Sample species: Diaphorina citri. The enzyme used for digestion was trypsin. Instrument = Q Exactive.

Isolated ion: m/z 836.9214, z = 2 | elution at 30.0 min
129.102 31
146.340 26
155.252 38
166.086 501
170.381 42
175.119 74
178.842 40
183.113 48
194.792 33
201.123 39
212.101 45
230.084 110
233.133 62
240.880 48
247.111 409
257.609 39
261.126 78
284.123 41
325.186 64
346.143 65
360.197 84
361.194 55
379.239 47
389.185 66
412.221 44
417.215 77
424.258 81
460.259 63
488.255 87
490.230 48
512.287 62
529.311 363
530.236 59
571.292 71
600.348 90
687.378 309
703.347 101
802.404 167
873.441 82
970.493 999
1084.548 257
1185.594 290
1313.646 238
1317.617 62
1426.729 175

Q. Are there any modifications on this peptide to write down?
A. Yes, oxidation on M2.

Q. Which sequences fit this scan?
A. VM(ox)LGATNPADSAPGTVR
Conf.: 0.99

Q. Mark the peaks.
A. 970.493 -> y_10 | 247.111 -> b_2 | 529.311 -> y_5 | 687.378 -> y_7 | 1185.594 -> y_12 | 1084.548 -> y_11 | 1313.646 -> y_14 | 1426.729 -> y_15 | 802.404 -> y_8 | 703.347 -> b_7 | 600.348 -> y_6 | 488.255 -> b_5 | 360.197 -> b_3 | 873.441 -> y_9 | 424.258 -> b_5-CH4SO | 261.126 -> internal-M(ox)L | 417.215 -> b_4 | 175.119 -> y_1 | 571.292 -> b_6-H2O | 389.185 -> internal-M(ox)LGA | 460.259 -> a_5 | 512.287 -> y_5-NH3 | 233.133 -> internal-M(ox)L-CO | 183.113 -> b_2-CH4SO | 284.123 -> internal-PAD | 201.123 -> internal-TV

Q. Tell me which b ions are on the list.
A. b2, b3, b4, b5 and b7.

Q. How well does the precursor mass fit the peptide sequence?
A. Error +1.9 ppm vs. calculated m/z 836.9198.

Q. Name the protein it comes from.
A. Nucleoside diphosphate kinase (LOC103518886, A0A1S3DHQ1), residues 106 to 122 (other genes whose proteins hold it: 1).